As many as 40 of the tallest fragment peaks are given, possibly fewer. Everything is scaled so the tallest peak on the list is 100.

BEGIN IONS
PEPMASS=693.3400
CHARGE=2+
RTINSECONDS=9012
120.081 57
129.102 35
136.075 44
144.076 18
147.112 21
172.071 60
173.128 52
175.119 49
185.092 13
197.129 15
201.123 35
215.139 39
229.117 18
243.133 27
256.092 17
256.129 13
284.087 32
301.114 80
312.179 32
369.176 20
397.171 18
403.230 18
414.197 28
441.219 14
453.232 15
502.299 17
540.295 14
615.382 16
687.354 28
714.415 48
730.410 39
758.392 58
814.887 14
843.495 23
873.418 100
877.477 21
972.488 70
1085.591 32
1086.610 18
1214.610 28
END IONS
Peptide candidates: {"(+43.01)-QELVDAFVEHR": 0.99}
PTMs: carbamylation on the N-terminus
Molecular formula: C60H92N18O20
Calculated mass: 1384.6735 Da
Error: -5.8 ppm
Intensity explained: 61%
Source protein: Clustered mitochondria protein homolog (CLUH, O75153)
Order taken from the database: F7-V8
Marked peaks: {"imm. F": 120.081, "a1": 144.076, "b1": 172.071, "y1": 175.119, "int. VE-CO": 201.123, "int. EL-CO": 215.139, "int. VE": 229.117, "int. EL": 243.133, "b2-NH3": 284.087, "b2": 301.114, "y2": 312.179, "b3-NH3": 397.171, "b3": 414.197, "y3": 441.219, "y5": 687.354, "y6": 758.392, "y7": 873.418, "y8": 972.488, "y10": 1214.610}

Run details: The sample originates from Homo sapiens. Sample details: run type: fraction series; strain: HEK293; material: cells; dose: 250 µg peptide; fraction: 02. The proteins underwent trypsin digestion. Fragmentation: HCD.